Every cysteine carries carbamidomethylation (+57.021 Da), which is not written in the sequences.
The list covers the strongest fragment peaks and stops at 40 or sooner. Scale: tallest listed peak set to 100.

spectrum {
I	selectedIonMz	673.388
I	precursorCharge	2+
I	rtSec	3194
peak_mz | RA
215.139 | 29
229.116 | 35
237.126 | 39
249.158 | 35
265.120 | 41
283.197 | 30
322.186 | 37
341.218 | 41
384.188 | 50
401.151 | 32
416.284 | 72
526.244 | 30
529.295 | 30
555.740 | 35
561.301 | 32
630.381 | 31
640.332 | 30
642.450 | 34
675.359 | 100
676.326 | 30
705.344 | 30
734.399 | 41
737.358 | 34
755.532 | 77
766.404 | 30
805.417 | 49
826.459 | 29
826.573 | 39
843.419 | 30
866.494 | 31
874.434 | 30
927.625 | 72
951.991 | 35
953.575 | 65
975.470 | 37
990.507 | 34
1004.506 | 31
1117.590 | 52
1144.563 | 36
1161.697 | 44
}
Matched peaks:
- 755.532: y7
- 927.625: y9
- 416.284: y4
- 1161.697: y11
- 826.573: y8
- 642.450: y6
- 401.151: b4-H2O
- 866.494: b9-CH4SO
Top hit: SPSM(+15.99)TAILLGLVK
Confidence in the match: 99%
Modifications: oxidation on M4
Molecular formula: C60H108N14O18S
Theoretical neutral mass: 1344.7687 Da
Observed mass: 1344.761 Da
Order taken from the database: S1-P2, S3-M4, G10-K13

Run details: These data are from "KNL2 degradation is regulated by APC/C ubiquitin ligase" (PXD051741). Derived from Arabidopsis thaliana. Recorded for this sample: extract: IgG bead affinity purification, in-gel tryptic digest. The proteins had been digested by trypsin. Source instrument: maXis.